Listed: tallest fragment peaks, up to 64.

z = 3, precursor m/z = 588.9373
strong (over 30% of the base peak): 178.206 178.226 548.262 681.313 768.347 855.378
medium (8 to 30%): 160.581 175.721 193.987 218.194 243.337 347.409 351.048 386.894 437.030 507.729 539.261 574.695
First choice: GSTSAYTK(+114.04)SGYC(+57.02)VNR
Est. probability: 90%
Modifications: a diglycine remnant of ubiquitin on K8 and carbamidomethylation on C12
Chemical formula: C72H113N23O27S
Theoretical neutral mass: 1763.7897 Da
Error: +0.2 ppm
Bond coverage: 4 of 14
From protein: Snurportin-1 (SNUPN, O95149)
Measured neutral mass: 1763.790 Da
Assigned peaks:
548.262: y4
768.347: y6
855.378: y7
681.313: y10^2+

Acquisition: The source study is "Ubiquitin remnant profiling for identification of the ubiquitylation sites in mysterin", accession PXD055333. The sample was prepared from Homo sapiens. HEK293T lysates trypsin-digested; K-ε-GG ubiquitin remnant peptides enriched (PTMScan kit); EASY-nLC 1200 C18 120-min gradient; Orbitrap Fusion Lumos DDA, HCD 30%. Recorded for this sample: strain: HEK293T; material: cells; genotype: mysterin RING finger mutant (H4014N) overexpression; extract: K-ε-GG ubiquitin remnant peptide enrichment. Proteolytic enzyme: trypsin. The instrument in this experiment was Orbitrap Fusion Lumos; ions were fragmented by HCD.